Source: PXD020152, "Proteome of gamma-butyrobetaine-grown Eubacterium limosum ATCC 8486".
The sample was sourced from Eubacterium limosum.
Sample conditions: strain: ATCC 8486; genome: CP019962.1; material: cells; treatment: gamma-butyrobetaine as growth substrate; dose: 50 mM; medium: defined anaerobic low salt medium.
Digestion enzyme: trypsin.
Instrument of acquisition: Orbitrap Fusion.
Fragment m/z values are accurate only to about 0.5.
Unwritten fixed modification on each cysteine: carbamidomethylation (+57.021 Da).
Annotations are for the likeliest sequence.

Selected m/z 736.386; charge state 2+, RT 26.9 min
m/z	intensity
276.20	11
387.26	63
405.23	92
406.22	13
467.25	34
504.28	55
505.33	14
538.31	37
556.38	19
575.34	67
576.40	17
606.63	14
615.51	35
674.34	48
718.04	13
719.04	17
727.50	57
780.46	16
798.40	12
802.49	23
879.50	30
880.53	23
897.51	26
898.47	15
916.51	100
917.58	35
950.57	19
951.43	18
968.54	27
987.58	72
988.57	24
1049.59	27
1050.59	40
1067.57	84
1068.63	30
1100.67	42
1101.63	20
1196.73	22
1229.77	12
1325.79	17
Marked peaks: 276.20: y2, 405.23: y3, 504.28: y4, 575.34: y5, 674.34: y6, 802.49: y7, 916.51: y8, 987.58: y9, 1100.67: y10, 1229.77: y11, 615.51: y11²⁺, 556.38: b5, 798.40: b7, 897.51: b8, 968.54: b9, 1067.57: b10, 1196.73: b11, 1325.79: b12, 387.26: y3-H2O, 467.25: b4-H2O, 538.31: b5-H2O, 780.46: b7-H2O, 879.50: b8-H2O, 950.57: b9-H2O, 1049.59: b10-H2O, 1050.59: b10-NH3, 727.50: precursor-H2O²⁺, 406.22: y3 iso1, 505.33: y4 iso1, 576.40: y5 iso1, 917.58: y8 iso1, 988.57: y9 iso1, 1068.63: b10 iso1, 1101.63: y10 iso1
Shortlist:
1. EIELANQVAVEEK: 0.99
Mods: none | Calculated mass: 1470.7566 Da | Bond coverage: 11 of 12 | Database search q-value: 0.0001